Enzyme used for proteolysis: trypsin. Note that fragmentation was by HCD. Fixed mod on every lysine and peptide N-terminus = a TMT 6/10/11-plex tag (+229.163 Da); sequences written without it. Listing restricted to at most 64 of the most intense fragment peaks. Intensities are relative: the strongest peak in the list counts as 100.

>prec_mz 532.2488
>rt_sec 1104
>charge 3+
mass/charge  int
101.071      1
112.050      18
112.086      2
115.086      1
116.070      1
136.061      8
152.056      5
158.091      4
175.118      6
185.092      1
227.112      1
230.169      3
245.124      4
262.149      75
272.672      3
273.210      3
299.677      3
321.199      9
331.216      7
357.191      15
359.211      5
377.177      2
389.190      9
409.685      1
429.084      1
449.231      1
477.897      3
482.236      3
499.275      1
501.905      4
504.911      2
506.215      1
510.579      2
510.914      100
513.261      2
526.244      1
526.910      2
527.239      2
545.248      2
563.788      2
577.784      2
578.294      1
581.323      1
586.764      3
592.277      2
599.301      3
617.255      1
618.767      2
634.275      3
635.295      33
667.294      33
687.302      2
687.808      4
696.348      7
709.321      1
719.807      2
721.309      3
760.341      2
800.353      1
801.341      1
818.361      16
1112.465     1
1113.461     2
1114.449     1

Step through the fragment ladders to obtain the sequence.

The 3+ precursor at m/z 532.2488 corresponds to a neutral mass of 1593.725 Da.

y series, C-terminal end first, starting from the mass of water plus a proton (19.018):
y1 175.118: +156.100 = R
y2 262.149: +87.031 = S
y3 377.177: +115.028 = D
y4 506.215: +129.038 = E
y5 634.275: +128.060 = Q
y6 721.309: +87.034 = S
y7 818.361: +97.052 = P
How far from the last y ion to MH+? 776.37 = a gap (residues unknown)

These singly charged ions give only part of the sequence: <gap 776.37>PSQEDSR.

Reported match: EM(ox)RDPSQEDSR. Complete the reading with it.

Gap 776.37 -> (tmt)-EM(ox)RD (776.369)
Total: 1593.726 Da calculated, 1593.725 Da from the precursor.

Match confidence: 90%
Assignments:
mz,ion
175.118,y1
262.149,y2
377.177,y3
506.215,y4
634.275,y5
721.309,y6
818.361,y7
409.685,y7^2+
545.248,y9^2+
618.767,y10^2+
359.211,b1
389.190,b4^2+
667.294,b9^2+
158.091,y1-NH3
245.124,y2-NH3
617.255,y5-NH3
800.353,y7-H2O
801.341,y7-NH3
586.764,y10-CH4SO^2+
760.341,b4-NH3
331.216,a1
510.914,p-CH4SO^3+
526.244,p-H2O^3+
185.092,int(PS)
101.071,imm Q
112.086,imm R-NH3
230.169,whole tag